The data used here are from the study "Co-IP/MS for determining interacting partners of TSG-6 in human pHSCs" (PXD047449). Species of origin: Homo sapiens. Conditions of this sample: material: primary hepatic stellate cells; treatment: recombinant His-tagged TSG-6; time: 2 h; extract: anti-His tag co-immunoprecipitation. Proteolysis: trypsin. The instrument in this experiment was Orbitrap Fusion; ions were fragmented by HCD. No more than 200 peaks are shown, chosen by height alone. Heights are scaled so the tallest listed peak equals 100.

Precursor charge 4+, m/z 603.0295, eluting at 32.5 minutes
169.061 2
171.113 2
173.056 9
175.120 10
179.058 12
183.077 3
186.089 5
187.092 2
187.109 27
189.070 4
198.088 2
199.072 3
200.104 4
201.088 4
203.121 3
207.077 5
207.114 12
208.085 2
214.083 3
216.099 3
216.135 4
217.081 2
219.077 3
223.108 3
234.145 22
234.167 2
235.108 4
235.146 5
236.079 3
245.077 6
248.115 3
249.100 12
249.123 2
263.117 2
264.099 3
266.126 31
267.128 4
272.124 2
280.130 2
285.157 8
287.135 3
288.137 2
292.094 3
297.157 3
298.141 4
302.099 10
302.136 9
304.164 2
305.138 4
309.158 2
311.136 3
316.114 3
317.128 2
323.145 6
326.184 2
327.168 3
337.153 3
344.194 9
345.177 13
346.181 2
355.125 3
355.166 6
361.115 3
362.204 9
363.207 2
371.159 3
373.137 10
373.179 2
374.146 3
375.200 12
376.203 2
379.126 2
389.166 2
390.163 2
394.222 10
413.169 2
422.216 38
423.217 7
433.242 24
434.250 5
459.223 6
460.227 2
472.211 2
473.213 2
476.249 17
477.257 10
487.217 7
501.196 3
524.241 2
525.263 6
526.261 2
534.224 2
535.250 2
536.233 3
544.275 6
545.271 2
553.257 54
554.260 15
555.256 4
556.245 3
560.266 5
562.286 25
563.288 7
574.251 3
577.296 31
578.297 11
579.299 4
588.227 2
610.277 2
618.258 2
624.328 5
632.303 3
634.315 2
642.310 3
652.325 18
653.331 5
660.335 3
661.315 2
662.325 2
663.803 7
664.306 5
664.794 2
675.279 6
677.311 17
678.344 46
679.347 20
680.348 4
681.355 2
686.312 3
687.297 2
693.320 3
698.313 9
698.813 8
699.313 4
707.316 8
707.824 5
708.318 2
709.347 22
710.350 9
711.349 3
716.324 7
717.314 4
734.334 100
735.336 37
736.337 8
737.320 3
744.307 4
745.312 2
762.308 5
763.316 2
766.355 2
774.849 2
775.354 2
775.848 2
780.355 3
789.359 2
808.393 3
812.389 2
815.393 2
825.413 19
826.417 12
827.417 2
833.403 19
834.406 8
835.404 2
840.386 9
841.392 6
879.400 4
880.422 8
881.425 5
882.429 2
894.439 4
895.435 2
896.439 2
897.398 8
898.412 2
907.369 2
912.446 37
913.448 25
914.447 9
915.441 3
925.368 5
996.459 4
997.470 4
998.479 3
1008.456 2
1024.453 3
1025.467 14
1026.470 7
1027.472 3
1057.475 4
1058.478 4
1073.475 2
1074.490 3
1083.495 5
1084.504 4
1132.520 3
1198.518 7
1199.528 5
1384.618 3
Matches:
  HQGVMVGMGQK[+58.0055]DSYVGDEAQSK 0.75
  something else 0.25
Neutral mass: 2408.089 Da
Assigned peaks: 234.145 y2, 362.204 y3, 433.242 y4, 562.286 y5, 677.311 y6, 734.334 y7, 833.403 y8, 996.459 y9, 1083.495 y10, 1198.518 y11, 1384.618 y12, 266.126 b2, 323.145 b3, 422.216 b4, 553.257 b5, 652.325 b6, 709.347 b7, 840.386 b8, 1025.467 b10, 663.803 b12 2+, 707.316 b13 2+, 1024.453 b19 2+, 216.135 y2-H2O, 344.194 y3-H2O, 345.177 y3-NH3, 544.275 y5-H2O, 716.324 y7-H2O, 717.314 y7-NH3, 815.393 y8-H2O, 248.115 b2-H2O, 249.100 b2-NH3, 305.138 b3-H2O, 535.250 b5-H2O, 536.233 b5-NH3, 634.315 b6-H2O, 698.313 b13-H2O 2+, 394.222 a4, 525.263 a5, 624.328 a6, 681.355 a7, 812.389 a8, 997.470 a10, 173.056 int GD, 183.077 int EA-H2O, 186.089 int QG, 189.070 int GM, 198.088 int QS-H2O, 200.104 int AQ, 201.088 int EA, 216.099 int QS, 217.081 int DE-CO, 245.077 int DE, 272.124 int VGD, 285.157 int QGV, 287.135 int AQS, 288.137 int GVM, 302.099 int GDE, 302.136 int K[+58.0055]D, 316.114 int DEA, 317.128 int MGQ, 371.159 int K[+58.0055]DS-H2O, 373.137 int GDEA, 389.166 int K[+58.0055]DS, 487.217 int GQK[+58.0055]D, 235.146 y2 isotope, 267.128 b2 isotope, 346.181 y3-NH3 isotope, 363.207 y3 isotope, 423.217 b4 isotope, 554.260 b5 isotope, 563.288 y5 isotope, 653.331 b6 isotope, 664.306 b12 2+ isotope, 698.813 b13-H2O 2+ isotope, 699.313 b13-H2O 2+ 2nd isotope, 707.824 b13 2+ isotope, 710.350 b7 isotope, 711.349 b7 2nd isotope, 735.336 y7 isotope, 736.337 y7 2nd isotope, 834.406 y8 isotope, 835.404 y8 2nd isotope, 841.392 b8 isotope, 998.479 a10 isotope, 1026.470 b10 isotope, 1027.472 b10 2nd isotope, 1084.504 y10 isotope, 1199.528 y11 isotope